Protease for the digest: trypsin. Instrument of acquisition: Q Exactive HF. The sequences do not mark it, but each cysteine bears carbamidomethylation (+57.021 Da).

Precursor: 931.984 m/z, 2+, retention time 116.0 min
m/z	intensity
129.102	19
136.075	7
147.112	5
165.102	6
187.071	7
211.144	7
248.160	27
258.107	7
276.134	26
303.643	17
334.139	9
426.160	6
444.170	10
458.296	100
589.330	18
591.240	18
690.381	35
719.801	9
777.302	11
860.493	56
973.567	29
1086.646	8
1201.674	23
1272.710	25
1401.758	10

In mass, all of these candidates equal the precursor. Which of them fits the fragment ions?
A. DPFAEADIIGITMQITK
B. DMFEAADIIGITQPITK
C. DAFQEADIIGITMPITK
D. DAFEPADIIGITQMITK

Select C (DAFQEADIIGITMPITK).

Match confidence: 99%
Explained peaks:
y4	458.296
y8	860.493
y6	690.381
y9	973.567
y2	248.160
FQ internal	276.134
y12	1272.710
y11	1201.674
y1-H2O	129.102
y5	589.330
b5	591.240
b7	777.302
y13	1401.758
QEAD internal	444.170
b3	334.139
y10	1086.646
PI internal	211.144
QE internal	258.107
b2	187.071
y1	147.112